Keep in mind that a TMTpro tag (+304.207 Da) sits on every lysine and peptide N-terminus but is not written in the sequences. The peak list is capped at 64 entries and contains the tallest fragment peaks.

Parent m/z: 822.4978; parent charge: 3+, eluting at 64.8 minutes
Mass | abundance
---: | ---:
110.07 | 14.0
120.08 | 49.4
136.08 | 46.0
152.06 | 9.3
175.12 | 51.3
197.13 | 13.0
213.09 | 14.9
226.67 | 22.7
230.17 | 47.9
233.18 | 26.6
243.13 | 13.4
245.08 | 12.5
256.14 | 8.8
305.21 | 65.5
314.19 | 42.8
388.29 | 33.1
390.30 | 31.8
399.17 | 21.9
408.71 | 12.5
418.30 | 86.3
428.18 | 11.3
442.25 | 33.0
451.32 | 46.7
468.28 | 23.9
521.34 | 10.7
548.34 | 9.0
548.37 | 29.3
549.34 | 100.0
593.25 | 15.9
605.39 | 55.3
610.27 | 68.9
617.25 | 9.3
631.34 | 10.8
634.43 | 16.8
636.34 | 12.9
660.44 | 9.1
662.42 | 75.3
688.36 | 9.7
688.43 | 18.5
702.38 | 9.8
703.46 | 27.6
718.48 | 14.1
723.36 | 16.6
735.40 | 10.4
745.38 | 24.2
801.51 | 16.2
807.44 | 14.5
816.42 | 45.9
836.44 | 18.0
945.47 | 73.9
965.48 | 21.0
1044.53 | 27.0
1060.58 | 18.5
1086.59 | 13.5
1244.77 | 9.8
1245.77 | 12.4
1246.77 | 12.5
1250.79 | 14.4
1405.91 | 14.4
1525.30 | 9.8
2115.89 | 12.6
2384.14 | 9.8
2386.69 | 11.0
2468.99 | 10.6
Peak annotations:
- tag ion, 305.21
- a1+, 390.30
- internal PWD, 399.17
- b1+, 418.30
- y1+, 451.32
- a2+, 521.34
- y2+, 548.37
- b2+, 549.34
- y3+, 605.39
- a3+, 634.43
- internal GKIG, 660.44
- b3+, 662.42
- internal PTGK, 688.43
- y8++, 703.46
- y4+, 718.48
- internal PTGKI, 801.51
- b6+, 1060.58
- y8+, 1405.91
Best hit: IMLPWDPTGKIGPK 99%
PTMs: only the fixed ones
Precursor mass error: +0.7 ppm
Share of listed intensity explained: 40%
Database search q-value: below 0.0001
Source protein: Small ribosomal subunit protein uS3 (RPS3, P23396)
Taxon: Homo sapiens
Neutral mass: 2464.472 Da
Residues the ladder does not order: P4-D6, P7-K10

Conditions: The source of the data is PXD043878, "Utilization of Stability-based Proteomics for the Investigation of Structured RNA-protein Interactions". The sample is from Homo sapiens. Sample conditions: strain: LNCaP; material: nuclear lysate. The proteins had been digested by trypsin. Acquisition details: instrument Orbitrap Exploris 480, fragmentation HCD.